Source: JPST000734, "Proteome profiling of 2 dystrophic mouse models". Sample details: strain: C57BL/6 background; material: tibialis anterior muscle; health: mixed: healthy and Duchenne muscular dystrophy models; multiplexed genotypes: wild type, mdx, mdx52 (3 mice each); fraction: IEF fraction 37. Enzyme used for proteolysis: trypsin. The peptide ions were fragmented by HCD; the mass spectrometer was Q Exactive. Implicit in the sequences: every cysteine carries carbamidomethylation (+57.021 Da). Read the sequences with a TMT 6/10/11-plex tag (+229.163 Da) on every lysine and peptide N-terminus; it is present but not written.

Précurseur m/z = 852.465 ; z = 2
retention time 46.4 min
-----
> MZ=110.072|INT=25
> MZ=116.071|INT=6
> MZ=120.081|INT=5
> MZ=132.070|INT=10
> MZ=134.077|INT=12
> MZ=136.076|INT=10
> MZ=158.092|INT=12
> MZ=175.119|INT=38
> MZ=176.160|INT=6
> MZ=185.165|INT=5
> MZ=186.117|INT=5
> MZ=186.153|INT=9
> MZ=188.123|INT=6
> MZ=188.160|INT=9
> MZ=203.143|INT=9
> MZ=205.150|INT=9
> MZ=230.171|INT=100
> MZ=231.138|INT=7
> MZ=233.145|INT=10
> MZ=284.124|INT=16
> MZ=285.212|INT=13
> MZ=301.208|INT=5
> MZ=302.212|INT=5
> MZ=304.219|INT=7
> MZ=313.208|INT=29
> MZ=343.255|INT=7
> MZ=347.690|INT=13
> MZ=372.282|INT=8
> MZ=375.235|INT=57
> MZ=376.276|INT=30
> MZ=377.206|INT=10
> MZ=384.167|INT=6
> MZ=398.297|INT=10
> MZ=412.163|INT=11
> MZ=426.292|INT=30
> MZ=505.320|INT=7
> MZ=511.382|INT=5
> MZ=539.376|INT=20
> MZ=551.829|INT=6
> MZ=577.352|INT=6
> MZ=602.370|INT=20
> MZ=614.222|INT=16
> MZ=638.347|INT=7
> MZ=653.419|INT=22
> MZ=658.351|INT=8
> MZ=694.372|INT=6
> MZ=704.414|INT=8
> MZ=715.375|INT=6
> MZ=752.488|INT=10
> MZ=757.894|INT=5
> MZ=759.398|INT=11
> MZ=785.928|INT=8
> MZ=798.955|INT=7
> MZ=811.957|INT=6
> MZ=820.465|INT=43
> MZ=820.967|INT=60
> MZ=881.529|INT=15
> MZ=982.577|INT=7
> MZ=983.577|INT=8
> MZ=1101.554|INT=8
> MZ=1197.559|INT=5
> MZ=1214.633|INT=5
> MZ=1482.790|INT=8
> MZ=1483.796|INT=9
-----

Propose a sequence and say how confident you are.
M(ox)LLNVETPADVTR [almost certain, 99%]

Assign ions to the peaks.
158.092: y1-NH3, 175.119: y1, 230.171: whole tag, 375.235: y3, 377.206: b1, 426.292: b2-CH4SO, 539.376: b3-CH4SO, 653.419: b4-CH4SO, 658.351: y6, 752.488: b5-CH4SO, 759.398: y7, 820.465: prec-CH4SO^2, 820.967: prec-CH4SO^2 isotope, 881.529: b6-CH4SO, 982.577: b7-CH4SO, 983.577: b7-CH4SO isotope, 1101.554: y10, 1214.633: y11

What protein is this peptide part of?
Ribosomal oxygenase 2 (Riox2, Q8CD15), residues 294 to 306.

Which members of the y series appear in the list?
y1, y3, y6, y7, y10 and y11.

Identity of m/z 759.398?
The annotation at m/z 759.398 is y7, which stands for the last 7 residues (TPADVTR), charge 1+.

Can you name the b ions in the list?
b1.